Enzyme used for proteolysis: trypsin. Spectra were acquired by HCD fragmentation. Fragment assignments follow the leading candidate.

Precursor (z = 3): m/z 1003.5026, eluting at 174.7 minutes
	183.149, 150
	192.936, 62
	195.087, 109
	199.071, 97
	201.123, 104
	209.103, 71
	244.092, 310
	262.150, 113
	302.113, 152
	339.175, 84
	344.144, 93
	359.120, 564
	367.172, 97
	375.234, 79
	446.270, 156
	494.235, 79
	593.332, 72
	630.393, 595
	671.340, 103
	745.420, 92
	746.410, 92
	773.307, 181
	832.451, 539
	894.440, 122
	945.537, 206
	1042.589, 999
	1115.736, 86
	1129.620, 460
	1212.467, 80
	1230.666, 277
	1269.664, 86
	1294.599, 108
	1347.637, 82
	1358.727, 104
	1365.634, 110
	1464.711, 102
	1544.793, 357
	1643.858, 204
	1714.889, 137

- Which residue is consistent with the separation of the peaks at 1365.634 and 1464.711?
  A gap of 99.077 fits valine (V), residue mass 99.068.

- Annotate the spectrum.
  y2	262.150
y3	375.234
y4	446.270
y6	630.393
y7	745.420
y8	832.451
y9	945.537
y10	1042.589
y11	1129.620
y12	1230.666
y13	1358.727
y15	1544.793
y16	1643.858
y17	1714.889
b3	244.092
b4	359.120
b7	773.307
b12	1294.599
b13	1365.634
b14	1464.711
b13-18	1347.637
internal GH	195.087
internal IS	201.123
internal HA	209.103
internal DW	302.113
internal DID	344.144
internal TGHA	367.172

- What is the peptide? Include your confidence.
  DGADIDWILTGHAVGEQTSPISDALALSR
ID confidence: very strong